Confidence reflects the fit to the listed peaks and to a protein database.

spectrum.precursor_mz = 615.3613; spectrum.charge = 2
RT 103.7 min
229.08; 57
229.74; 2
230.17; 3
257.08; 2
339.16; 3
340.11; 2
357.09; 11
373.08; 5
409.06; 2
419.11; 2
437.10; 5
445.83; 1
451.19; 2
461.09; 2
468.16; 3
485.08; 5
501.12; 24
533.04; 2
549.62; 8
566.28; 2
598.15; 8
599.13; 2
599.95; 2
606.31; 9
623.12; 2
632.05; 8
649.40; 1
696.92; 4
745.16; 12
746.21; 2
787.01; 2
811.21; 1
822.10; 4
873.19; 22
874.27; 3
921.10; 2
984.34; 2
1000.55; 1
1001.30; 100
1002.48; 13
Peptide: [+304.2071]-NGGVLQQPL
Match confidence: near certain
Chemical formula: C48[13C]7H93N13[15N]2O16 | Theoretical neutral mass: 1228.7100 Da | Mass error: -1.6 ppm | Matched intensity: 74% | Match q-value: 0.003 | Precursor neutral mass: 1228.708 Da | Cleavage: one end was not made by the enzyme
Annotation: y2 (229.08) | y3 (357.09) | y4 (485.08) | y5 (598.15) | b4 (632.05) | b5 (745.16) | b6 (873.19) | b7 (1001.30) | y4-NH3 (468.16) | parent-H2O++ (606.31) | y5 iso1 (599.13) | b5 iso1 (746.21) | b6 iso1 (874.27) | b7 iso1 (1002.48)

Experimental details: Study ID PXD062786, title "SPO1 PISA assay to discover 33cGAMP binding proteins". In terms of species, the sample is from Bacillus phage SPO1. The peptides result from digestion with trypsin. Precursors were fragmented using CID; instrument: Orbitrap Eclipse. Low-resolution MS/MS; allow 0.5 m/z on fragment masses.